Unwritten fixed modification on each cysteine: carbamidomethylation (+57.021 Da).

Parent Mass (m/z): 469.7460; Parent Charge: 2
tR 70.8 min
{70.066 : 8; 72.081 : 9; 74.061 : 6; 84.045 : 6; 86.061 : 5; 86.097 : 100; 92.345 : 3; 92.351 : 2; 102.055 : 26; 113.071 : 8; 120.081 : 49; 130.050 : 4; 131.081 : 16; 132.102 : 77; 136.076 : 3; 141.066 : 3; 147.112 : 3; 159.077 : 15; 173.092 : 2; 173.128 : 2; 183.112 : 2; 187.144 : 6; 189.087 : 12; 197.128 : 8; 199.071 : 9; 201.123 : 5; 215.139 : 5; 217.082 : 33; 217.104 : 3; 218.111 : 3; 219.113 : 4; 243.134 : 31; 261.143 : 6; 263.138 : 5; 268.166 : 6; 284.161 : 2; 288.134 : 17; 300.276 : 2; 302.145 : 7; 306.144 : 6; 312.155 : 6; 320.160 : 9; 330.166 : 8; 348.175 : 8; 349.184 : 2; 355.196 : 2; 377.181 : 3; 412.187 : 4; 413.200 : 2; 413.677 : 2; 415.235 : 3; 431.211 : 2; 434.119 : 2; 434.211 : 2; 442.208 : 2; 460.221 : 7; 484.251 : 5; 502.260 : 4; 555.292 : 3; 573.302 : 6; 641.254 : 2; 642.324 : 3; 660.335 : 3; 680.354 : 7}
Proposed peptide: GTFATLSEL
How sure: firm
Modifications: none; Calculated monoisotopic mass: 937.4757 Da; Matched intensity: 81%; Bond coverage: 6 of 8; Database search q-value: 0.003; Protein: Hemoglobin subunit beta (HBB, P68871); Protein positions: 84-92; Observed mass: 937.477 Da; Stretches of unproven order: G1-T2, T5-L6
Fragment assignments: y1 (132.102), y2 (261.143), y3 (348.175), b2 (159.077), b3 (306.144), b4 (377.181), y2-18 (243.134), y3-18 (330.166), b2-18 (141.066), b3-18 (288.134), b5-18 (460.221), b6-18 (573.302), b7-18 (660.335), a2 (131.081), a4 (349.184), AT internal (173.092), LS-28 internal (173.128), LS-18 internal (183.112), TL-28 internal (187.144), SE-28 internal (189.087), TL-18 internal (197.128), SE-18 internal (199.071), LS internal (201.123), TL internal (215.139), SE internal (217.082), FA internal (219.113), TFA internal (320.160), TLSE internal (431.211), T immonium (74.061), E-18 immonium (84.045), L/I immonium (86.097), E immonium (102.055), F immonium (120.081)

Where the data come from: The analysed material came from Homo sapiens. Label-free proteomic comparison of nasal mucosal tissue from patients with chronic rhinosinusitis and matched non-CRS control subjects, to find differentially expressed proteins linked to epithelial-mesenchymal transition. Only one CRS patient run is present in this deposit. Recorded for this sample: material: nasal mucosa tissue; clinical group: chronic rhinosinusitis. Proteins were proteolysed with trypsin. Acquired on Q Exactive HF with HCD.